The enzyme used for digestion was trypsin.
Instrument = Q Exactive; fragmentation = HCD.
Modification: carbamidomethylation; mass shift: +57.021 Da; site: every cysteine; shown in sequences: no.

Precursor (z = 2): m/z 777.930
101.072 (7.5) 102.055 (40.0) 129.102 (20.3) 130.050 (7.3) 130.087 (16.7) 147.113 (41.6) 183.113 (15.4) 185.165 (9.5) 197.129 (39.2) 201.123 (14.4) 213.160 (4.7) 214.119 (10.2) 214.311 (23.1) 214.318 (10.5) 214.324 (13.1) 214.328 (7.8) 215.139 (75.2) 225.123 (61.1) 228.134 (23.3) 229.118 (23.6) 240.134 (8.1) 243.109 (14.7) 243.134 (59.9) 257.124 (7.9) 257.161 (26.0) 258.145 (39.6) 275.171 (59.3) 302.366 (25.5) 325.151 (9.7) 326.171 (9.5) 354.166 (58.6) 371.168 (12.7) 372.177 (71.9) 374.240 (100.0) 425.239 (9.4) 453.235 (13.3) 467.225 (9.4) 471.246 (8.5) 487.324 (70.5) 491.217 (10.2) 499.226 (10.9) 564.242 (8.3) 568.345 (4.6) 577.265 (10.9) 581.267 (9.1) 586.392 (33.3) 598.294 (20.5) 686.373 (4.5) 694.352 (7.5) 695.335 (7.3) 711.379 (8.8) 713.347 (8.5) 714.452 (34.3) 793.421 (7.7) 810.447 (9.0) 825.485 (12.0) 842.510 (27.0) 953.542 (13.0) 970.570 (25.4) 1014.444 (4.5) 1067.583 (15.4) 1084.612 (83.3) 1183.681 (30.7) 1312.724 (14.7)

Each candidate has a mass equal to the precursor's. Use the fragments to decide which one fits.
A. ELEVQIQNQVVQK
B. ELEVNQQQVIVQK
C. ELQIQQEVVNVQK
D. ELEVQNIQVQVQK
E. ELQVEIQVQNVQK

The answer is B, ELEVNQQQVIVQK.

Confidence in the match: 0.99
Assignments: y1 at 147.113, y2 at 275.171, y3 at 374.240, y4 at 487.324, y5 at 586.392, y6 at 714.452, y7 at 842.510, y8 at 970.570, y9 at 1084.612, y10 at 1183.681, y11 at 1312.724, b2 at 243.134, b3 at 372.177, b4 at 471.246, b6 at 713.347, y1-H2O at 129.102, y1-NH3 at 130.087, y2-H2O at 257.161, y2-NH3 at 258.145, y7-NH3 at 825.485, y8-NH3 at 953.542, y9-NH3 at 1067.583, b2-H2O at 225.123, b3-H2O at 354.166, b4-H2O at 453.235, b6-H2O at 695.335, a1 at 102.055, a2 at 215.139, VI-CO internal at 185.165, EV-CO internal at 201.123, VI internal at 213.160, VN internal at 214.119, QV internal at 228.134, EV internal at 229.118, NQ internal at 243.109, QQ internal at 257.124, NQQ internal at 371.168, NQQQ internal at 499.226, imm. Q at 101.072